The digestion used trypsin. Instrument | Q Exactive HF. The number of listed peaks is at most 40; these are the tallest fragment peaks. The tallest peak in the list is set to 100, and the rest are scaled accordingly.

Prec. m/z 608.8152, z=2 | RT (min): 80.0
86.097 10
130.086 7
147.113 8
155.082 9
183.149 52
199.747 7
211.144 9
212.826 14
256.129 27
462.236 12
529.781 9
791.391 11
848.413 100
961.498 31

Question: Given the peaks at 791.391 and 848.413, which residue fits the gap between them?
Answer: A gap of 57.022 fits glycine (G), residue mass 57.021.

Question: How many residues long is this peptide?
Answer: 11 residues.

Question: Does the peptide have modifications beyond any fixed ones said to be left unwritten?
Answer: Modifications to report: none.

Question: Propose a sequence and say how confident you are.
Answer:
  TGPLGLTDWEK (99%)

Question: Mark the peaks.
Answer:
y1+ +K	147.113
y3+ +WE	462.236
y6+ +LTD	791.391
y7+ +G	848.413
y8+ +L	961.498
y9++ +P	529.781
b3+ +TGP	256.129
y1-NH3+	130.086
GP internal	155.082
PL-CO internal	183.149
PL internal	211.144
L/I immonium	86.097

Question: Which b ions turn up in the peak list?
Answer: b3.

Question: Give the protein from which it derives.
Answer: 3-hydroxybenzoate 4-monooxygenase (F6W70_14600, A0AAD3ZYF2, Microbacterium maritypicum), residues 554 to 564 (shared; other genes: 3).

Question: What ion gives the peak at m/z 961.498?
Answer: Ion: y8+. m/z: 961.498. Corresponds to the last 8 residues (LGLTDWEK), charge 1+.

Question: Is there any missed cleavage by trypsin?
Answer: Missed cleavages: none.